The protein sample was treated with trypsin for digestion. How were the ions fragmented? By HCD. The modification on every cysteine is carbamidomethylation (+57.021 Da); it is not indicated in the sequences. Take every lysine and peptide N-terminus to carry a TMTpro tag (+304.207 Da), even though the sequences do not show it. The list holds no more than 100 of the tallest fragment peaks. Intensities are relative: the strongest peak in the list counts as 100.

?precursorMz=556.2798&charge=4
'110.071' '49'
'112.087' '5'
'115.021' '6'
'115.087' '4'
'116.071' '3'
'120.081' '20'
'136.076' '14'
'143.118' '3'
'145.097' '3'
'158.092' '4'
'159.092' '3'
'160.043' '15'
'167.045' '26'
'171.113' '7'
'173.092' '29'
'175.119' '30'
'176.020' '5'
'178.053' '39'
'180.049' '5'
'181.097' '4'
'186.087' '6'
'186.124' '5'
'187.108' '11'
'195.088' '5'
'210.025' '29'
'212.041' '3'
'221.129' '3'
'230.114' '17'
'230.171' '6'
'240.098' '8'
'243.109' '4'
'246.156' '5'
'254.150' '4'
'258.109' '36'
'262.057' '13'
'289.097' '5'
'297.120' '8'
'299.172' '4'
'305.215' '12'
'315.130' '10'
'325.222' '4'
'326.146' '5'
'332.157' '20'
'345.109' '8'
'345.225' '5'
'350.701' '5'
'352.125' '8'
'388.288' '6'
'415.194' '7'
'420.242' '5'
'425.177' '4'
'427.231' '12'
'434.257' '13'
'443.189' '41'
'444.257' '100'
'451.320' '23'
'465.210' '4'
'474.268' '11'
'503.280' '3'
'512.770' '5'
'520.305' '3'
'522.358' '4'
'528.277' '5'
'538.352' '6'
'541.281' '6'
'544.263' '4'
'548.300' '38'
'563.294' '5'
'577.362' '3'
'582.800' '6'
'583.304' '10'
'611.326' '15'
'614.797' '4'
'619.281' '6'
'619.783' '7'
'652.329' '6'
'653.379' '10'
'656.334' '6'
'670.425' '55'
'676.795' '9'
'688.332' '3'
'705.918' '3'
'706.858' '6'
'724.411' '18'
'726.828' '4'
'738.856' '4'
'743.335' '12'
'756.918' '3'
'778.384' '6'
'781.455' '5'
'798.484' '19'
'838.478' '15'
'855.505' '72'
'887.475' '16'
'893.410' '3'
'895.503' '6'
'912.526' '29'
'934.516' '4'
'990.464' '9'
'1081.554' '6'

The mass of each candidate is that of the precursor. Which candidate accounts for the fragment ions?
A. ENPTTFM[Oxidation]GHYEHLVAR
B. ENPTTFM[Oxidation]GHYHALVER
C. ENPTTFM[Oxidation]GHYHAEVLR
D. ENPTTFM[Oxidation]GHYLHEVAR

Best fit: D
Matching the b and y ions to the spectrum gives 13 for A, 11 for B, 11 for C and 15 for D.

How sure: 99%
Peak annotations: 110.071 = imm. H, 548.300 = b2, 175.119 = y1, 120.081 = imm. F, 724.411 = y6, 887.475 = y7, 611.326 = y5, 136.076 = imm. Y, 434.257 = b1, 305.215 = cleaved tag, 474.268 = y4, 656.334 = y11-CH4SO^2+, 582.800 = y10-CH4SO^2+, 1081.554 = y9, 706.858 = y12-CH4SO^2+, 541.281 = y9^2+, 345.225 = y3, 246.156 = y2, 112.087 = imm. R-NH3, 512.770 = y8^2+, 614.797 = y10^2+, 158.092 = y1-NH3, 738.856 = y12^2+, 520.305 = a2, 688.332 = y11^2+